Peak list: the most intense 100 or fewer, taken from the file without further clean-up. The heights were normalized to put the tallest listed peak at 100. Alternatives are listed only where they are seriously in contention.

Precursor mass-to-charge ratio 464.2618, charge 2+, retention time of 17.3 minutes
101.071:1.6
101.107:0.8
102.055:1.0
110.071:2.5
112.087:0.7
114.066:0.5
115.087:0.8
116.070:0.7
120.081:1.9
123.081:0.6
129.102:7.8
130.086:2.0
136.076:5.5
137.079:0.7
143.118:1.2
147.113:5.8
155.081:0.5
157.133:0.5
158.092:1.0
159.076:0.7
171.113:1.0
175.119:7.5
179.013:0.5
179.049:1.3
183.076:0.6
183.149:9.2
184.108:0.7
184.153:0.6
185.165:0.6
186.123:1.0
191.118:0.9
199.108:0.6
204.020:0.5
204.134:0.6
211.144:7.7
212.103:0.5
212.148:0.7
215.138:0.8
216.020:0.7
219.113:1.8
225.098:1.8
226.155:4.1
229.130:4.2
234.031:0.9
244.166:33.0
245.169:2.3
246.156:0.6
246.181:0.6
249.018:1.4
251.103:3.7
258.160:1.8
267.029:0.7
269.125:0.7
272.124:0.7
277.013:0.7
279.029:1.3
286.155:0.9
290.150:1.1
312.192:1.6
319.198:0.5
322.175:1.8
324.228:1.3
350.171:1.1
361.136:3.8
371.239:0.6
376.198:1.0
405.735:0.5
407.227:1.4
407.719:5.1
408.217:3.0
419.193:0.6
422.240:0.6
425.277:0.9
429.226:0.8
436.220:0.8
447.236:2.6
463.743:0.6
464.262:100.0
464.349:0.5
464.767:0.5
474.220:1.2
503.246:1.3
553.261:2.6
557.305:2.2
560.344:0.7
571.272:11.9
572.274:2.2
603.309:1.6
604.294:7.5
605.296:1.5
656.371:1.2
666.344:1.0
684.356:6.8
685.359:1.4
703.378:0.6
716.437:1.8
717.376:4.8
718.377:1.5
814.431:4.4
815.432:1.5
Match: IPITGSN[Deamidated]PK (firm)
Modifications: deamidation on N7 | Chemical formula: C41H70N10O14 | Calculated monoisotopic mass: 926.5073 Da | Mass error: +1.9 ppm | Matched intensity: 74% | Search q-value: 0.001 | Residues whose order the peaks leave open: G5-N7
Fragment ions: K immonium at 101.107; y1-H2O at 129.102; y1-NH3 at 130.086; y1 at 147.113; int TG at 159.076; a2 at 183.149; a2+i at 184.153; b2 at 211.144; b2+i at 212.148; int IT at 215.138; y2-H2O at 226.155; y2 at 244.166; y2+i at 245.169; int PIT at 312.192; b3 at 324.228; int TGSN[Deamidated] at 361.136; y8^2 at 407.719; y8^2+i at 408.217; b4 at 425.277; precursor^2 at 464.262; precursor^2+i at 464.767; y5 at 503.246; int PITGSN[Deamidated] at 571.272; int PITGSN[Deamidated]+i at 572.274; y6 at 604.294; y6+i at 605.296; b7-H2O at 666.344; b7 at 684.356; b7+i at 685.359; y7 at 717.376; y7+i at 718.377; y8 at 814.431; y8+i at 815.432

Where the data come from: Proteins were proteolysed with trypsin. Peptides were fragmented with HCD and the spectra were recorded on Orbitrap Exploris 480.